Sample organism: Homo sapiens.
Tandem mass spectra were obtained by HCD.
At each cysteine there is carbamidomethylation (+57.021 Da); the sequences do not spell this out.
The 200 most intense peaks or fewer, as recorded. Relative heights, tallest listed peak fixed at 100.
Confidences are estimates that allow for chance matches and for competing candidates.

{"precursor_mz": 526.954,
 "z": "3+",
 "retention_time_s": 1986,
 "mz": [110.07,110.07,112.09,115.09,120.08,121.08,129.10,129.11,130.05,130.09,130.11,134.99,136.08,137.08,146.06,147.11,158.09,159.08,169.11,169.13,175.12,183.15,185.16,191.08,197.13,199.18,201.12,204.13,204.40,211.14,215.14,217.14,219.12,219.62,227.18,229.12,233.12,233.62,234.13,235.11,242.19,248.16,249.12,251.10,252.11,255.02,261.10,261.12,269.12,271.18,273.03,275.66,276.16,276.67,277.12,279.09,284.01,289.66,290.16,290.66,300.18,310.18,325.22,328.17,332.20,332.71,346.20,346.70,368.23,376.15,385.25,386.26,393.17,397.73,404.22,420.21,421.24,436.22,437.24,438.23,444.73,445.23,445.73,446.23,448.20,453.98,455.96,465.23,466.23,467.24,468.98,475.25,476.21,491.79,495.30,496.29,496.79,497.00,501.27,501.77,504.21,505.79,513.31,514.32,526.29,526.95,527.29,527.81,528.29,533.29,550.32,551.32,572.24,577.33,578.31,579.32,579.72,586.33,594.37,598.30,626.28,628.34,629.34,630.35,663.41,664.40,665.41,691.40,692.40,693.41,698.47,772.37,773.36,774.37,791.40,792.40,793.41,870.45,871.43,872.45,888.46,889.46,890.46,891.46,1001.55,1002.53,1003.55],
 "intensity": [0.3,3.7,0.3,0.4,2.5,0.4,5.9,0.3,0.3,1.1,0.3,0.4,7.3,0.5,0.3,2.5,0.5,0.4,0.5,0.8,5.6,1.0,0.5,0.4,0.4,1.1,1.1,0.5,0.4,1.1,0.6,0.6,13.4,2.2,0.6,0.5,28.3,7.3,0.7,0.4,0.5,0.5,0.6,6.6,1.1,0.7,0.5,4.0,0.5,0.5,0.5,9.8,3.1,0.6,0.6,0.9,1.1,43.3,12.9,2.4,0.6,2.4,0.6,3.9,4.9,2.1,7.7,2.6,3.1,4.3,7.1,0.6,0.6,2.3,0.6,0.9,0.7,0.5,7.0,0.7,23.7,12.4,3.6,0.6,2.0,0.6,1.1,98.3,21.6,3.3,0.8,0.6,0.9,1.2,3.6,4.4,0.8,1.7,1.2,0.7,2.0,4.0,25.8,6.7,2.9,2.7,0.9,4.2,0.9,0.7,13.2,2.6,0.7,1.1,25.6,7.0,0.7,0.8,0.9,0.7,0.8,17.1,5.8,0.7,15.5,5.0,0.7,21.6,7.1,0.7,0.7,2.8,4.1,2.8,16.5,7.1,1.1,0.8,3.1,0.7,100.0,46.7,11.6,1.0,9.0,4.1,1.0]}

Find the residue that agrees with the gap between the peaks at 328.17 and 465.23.
They sit 137.06 apart, and that matches histidine (H) (residue mass 137.06).

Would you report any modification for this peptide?
No modification to report.

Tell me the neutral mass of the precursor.
M = (m/z − 1.00728) × 3 = 1577.840 Da.

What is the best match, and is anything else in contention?
RGGGHILPYDQPLR
Confidence: almost certain, 99%

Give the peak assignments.
mz,ion
110.07,immonium H
112.09,immonium R-NH3
136.08,immonium Y
137.08,immonium Y iso1
158.09,y1-NH3
175.12,y1
183.15,internal LP-CO
199.18,internal IL-CO
211.14,internal LP
227.18,internal IL
233.12,b5++
233.62,b5++ iso1
251.10,internal YD-CO
252.11,internal YD-CO iso1
261.12,internal PY
271.18,y2-NH3
279.09,internal YD
289.66,b6++
290.16,b6++ iso1
290.66,b6++ iso2
300.18,a4
328.17,b4
346.20,b7++
346.70,b7++ iso1
368.23,y3-NH3
376.15,internal PYD
385.25,y3
386.26,y3 iso1
436.22,y7-NH3++
437.24,a5
444.73,y7++
445.23,y7++ iso1
445.73,y7++ iso2
446.23,y7++ iso3
448.20,b5-NH3
465.23,b5
466.23,b5 iso1
467.24,b5 iso2
495.30,y4-H2O
496.29,y4-NH3
501.27,y8++
501.77,y8++ iso1
504.21,internal PYDQ
513.31,y4
514.32,y4 iso1
526.95,p+++
550.32,a6
551.32,a6 iso1
578.31,b6
579.32,b6 iso1
628.34,y5
629.34,y5 iso1
630.35,y5 iso2
663.41,a7
664.40,a7 iso1
665.41,a7 iso2
691.40,b7
692.40,b7 iso1
693.41,b7 iso2
791.40,y6
792.40,y6 iso1
793.41,y6 iso2
870.45,y7-H2O
871.43,y7-NH3
888.46,y7
889.46,y7 iso1
890.46,y7 iso2
891.46,y7 iso3
1001.55,y8

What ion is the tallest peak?
m/z 888.46 = y7; the last 7 residues (PYDQPLR), charge 1+.

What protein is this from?
Probable serine carboxypeptidase CPVL (CPVL, Q9H3G5), residues 444 to 457.

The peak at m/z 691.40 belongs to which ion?
You are looking at b7 at m/z 691.40, which corresponds to the first 7 residues (RGGGHIL), charge 1+.